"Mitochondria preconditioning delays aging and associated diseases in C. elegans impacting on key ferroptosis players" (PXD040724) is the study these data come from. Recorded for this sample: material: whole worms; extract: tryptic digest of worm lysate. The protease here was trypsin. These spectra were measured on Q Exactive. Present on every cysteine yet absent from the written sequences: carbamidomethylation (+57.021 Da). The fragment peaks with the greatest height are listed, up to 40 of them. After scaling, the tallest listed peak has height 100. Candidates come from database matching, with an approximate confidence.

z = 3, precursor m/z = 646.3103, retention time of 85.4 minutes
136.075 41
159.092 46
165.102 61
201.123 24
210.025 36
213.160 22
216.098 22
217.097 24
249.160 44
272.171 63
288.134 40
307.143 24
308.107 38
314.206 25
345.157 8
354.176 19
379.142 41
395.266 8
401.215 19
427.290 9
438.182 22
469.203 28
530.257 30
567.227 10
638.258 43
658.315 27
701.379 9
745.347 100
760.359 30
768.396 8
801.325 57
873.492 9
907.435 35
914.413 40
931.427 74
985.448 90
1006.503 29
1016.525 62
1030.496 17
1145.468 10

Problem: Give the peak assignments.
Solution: 136.075: imm(Y), 159.092: imm(W), 216.098: SQ internal, 272.171: y2, 354.176: PGAQ internal, 401.215: y3, 469.203: PGAQD internal, 530.257: y4, 658.315: y5, 745.347: y6, 760.359: b7, 907.435: b8, 931.427: y7, 1006.503: b9, 1030.496: y8

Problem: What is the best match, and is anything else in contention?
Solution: KYPGAQDFVWSQEEPR [0.99]
Probably mixed in: FCALYAEMCK, charge 2, m/z 646.78; its peaks: 307.143: y2, 308.107: b2, 379.142: b3, 438.182: y3, 567.227: y4, 801.325: y6, 914.413: y7, 985.448: y8